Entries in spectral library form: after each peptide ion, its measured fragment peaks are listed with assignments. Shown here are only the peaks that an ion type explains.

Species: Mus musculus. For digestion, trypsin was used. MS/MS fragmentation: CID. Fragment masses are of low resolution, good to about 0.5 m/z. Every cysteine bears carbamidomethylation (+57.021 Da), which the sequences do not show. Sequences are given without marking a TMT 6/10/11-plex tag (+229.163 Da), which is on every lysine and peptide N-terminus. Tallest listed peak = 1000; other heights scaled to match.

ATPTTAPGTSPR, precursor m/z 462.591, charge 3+
	175.10 | 31 y1+
	307.67 | 935 y6++
	343.18 | 96 y7++
	359.14 | 28 y3+
	377.67 | 1000 b6-H2O++
	386.75 | 752 b6++
	393.75 | 33 y8++
	435.15 | 114 b7++ or y9-H2O++
	456.53 | 607 precursor-H2O+++
	514.31 | 70 b9++
	600.02 | 40 b4+
	614.08 | 809 y6+
	615.19 | 176 y6+ 13C
	683.20 | 26 b5-H2O+
	701.14 | 54 b5+
	772.21 | 361 b6+
	773.23 | 65 b6+ 13C
Estimated confidence: 0.99

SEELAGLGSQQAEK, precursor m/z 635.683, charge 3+
	376.19 | 308 y1+
	377.21 | 50 y1+ 13C
	460.12 | 49 y6++
	465.12 | 95 b7++
	488.72 | 96 y7++
	493.76 | 178 b8++
	505.17 | 408 y2+
	506.10 | 68 y2+ 13C
	537.26 | 121 b9++
	573.71 | 105 y9++
	575.10 | 40 b3+
	576.16 | 396 y3+
	577.14 | 66 y3+ 13C
	609.25 | 218 y10++
	629.54 | 352 precursor-H2O+++
	656.34 | 115 b11-H2O++
	665.34 | 544 b11++
	700.85 | 1000 b12++
	704.17 | 177 y4+
	759.21 | 122 b5+
	765.06 | 170 b13++
	816.10 | 94 b6+
	929.23 | 224 b7+
	930.42 | 63 b7+ 13C
	976.41 | 51 y7+
	986.25 | 55 b8+
	1073.39 | 58 b9+
	1201.35 | 43 b10+
Estimated confidence: 0.99